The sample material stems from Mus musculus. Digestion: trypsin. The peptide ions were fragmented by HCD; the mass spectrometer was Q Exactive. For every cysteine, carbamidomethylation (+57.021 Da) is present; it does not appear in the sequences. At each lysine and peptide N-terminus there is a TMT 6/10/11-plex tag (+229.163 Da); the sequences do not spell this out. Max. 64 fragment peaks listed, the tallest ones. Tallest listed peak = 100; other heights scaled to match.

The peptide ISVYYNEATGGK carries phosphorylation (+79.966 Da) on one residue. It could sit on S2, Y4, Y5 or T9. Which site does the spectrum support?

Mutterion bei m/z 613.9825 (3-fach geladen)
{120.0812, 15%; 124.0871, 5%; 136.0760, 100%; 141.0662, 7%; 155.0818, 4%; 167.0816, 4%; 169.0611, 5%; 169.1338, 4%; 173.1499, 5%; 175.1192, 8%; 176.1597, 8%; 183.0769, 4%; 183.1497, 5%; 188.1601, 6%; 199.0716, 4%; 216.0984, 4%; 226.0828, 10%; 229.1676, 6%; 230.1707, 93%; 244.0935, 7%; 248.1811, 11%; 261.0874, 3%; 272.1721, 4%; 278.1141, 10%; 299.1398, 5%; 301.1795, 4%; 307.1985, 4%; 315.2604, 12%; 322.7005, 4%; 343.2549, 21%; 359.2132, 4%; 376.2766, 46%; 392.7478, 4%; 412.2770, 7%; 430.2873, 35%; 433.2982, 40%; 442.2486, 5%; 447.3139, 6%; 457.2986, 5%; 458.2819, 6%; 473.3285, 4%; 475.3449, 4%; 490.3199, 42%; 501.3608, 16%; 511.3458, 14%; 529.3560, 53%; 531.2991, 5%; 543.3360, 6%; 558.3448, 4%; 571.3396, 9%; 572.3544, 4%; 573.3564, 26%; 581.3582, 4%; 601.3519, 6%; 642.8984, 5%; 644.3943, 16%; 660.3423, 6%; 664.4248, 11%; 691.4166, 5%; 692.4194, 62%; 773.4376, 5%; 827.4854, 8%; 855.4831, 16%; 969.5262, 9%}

The location is T9: ISVYYNEAT(+79.97)GGK. Localization to T9 is in line with b5 at 855.4831 and b6 at 969.5262; localization to Y5 is not. Supporting ion data: b4 at 692.4194, b5 at 855.4831 and b6 at 969.5262. Fit: T9, not Y4. For b2 at 430.2873, b3 at 529.3560 and b4 at 692.4194, T9 gives a match and placement on S2 gives none.

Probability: 99%
Ion assignments: immonium Y (136.0760); int(NE-CO) (216.0984); int(NE-H2O) (226.0828); tag ion (230.1707); int(NE) (244.0935); int(YN) (278.1141); a1 (315.2604); y5-H3PO4++ (322.7005); b1 (343.2549); y1 (376.2766); b2-H2O (412.2770); b2 (430.2873); y2 (433.2982); y3 (490.3199); a3 (501.3608); b3-H2O (511.3458); b3 (529.3560); y4-H3PO4 (573.3564); y5-H3PO4 (644.3943); a4 (664.4248); b4 (692.4194); y6-H3PO4 (773.4376); a5 (827.4854); b5 (855.4831); b6 (969.5262)